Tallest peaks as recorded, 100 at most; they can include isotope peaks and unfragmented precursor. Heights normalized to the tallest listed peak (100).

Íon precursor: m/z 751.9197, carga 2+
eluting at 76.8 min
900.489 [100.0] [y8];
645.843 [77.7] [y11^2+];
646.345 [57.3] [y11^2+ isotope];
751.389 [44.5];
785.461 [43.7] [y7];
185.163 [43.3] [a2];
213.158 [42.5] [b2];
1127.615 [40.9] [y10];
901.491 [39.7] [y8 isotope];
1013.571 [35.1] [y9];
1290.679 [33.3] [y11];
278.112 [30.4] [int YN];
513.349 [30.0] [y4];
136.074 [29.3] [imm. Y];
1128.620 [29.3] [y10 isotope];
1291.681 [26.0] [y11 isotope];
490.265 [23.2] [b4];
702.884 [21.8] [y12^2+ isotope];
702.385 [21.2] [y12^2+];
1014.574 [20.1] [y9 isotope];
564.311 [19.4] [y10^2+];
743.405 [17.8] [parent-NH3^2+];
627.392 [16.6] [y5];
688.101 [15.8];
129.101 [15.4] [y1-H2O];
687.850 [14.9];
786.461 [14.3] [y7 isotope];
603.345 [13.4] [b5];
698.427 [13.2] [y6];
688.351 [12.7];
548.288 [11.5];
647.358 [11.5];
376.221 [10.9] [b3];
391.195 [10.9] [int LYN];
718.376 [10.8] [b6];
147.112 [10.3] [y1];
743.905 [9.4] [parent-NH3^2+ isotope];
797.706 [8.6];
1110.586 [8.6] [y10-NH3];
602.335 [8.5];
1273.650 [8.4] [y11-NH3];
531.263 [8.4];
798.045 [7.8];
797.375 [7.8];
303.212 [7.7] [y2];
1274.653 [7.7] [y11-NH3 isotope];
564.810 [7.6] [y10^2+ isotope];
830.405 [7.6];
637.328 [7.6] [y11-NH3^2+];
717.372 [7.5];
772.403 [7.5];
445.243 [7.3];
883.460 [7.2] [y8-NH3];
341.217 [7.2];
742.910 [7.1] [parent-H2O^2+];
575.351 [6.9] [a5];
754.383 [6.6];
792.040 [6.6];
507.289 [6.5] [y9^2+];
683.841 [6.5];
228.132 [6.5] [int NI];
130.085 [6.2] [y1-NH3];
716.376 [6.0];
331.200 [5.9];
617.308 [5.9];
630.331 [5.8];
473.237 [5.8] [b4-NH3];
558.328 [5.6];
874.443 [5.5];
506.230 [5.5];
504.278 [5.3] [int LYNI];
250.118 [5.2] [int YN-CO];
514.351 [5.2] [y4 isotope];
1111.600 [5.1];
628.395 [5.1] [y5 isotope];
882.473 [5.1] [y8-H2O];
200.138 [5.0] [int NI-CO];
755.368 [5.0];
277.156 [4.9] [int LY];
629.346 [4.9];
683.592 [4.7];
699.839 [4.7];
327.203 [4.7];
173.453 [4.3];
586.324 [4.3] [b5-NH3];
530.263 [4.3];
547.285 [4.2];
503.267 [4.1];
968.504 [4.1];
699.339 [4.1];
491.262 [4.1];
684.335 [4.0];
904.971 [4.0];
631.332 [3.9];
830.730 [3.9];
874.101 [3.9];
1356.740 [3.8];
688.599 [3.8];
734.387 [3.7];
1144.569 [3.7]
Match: VLYNIDSANPIRK
Reliability: 99%
Modified residues: none
Molecular formula: C67H111N19O20
Intensity explained: 75%
Backbone bonds with an ion: 11 of 12
Precursor neutral mass: 1501.825 Da

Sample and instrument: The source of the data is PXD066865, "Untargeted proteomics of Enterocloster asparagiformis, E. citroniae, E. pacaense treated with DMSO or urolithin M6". Conditions of this sample: material: cell lysate; treatment: vehicle (DMSO); time: 4 h. Digestion enzyme: trypsin. MS used: Orbitrap Fusion.